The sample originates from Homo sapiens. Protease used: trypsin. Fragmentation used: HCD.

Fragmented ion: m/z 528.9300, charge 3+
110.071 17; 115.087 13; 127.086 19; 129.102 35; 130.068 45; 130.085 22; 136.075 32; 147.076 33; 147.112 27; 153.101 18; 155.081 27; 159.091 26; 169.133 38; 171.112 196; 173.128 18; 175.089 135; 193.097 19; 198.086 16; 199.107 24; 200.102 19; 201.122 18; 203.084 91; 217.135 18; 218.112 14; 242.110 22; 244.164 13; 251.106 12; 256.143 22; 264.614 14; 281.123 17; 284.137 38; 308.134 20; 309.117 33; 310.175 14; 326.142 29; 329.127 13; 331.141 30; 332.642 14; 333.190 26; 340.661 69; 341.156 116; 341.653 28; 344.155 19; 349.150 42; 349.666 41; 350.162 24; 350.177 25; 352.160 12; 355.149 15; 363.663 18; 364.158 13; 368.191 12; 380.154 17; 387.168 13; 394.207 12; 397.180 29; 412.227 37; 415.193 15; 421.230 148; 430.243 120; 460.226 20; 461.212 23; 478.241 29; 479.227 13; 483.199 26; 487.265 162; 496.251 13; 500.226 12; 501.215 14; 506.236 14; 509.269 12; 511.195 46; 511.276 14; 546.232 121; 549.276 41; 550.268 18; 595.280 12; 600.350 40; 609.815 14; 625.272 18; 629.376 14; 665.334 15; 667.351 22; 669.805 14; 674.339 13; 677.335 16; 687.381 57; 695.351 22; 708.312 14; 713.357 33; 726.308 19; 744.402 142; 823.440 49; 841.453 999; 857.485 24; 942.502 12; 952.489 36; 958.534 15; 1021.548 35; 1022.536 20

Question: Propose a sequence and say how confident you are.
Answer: MAQTNPTPGSLGPWK (prob. 99%)

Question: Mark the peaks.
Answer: 127.086 is PG-CO internal, 129.102 is y1-H2O, 130.085 is y1-NH3, 147.112 is y1, 155.081 is PG internal, 159.091 is immonium W, 171.112 is LG internal, 173.128 is SL-CO internal, 175.089 is a2, 199.107 is PT internal, 200.102 is AQ internal, 201.122 is SL internal, 203.084 is b2, 242.110 is PGS internal, 256.143 is PW-CO internal, 284.137 is PW internal, 326.142 is QTN-H2O internal, 331.141 is b3, 333.190 is y2, 344.155 is QTN internal, 412.227 is y8-H2O^2, 415.193 is AQTN internal, 421.230 is y8^2, 430.243 is y3, 487.265 is y4, 509.269 is PGSLGP internal, 511.276 is y10-H2O^2, 546.232 is b5, 600.350 is y5, 625.272 is b6-H2O, 687.381 is y6, 744.402 is y7, 823.440 is y8-H2O, 841.453 is y8, 942.502 is y9, 1021.548 is y10-H2O

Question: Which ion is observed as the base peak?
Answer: The signal at m/z 841.453 corresponds to y8, namely the last 8 residues (PGSLGPWK), charge 1+.

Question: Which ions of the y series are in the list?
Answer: y1, y2, y3, y4, y5, y6, y7, y8 and y9.

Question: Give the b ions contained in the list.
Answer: b2, b3 and b5.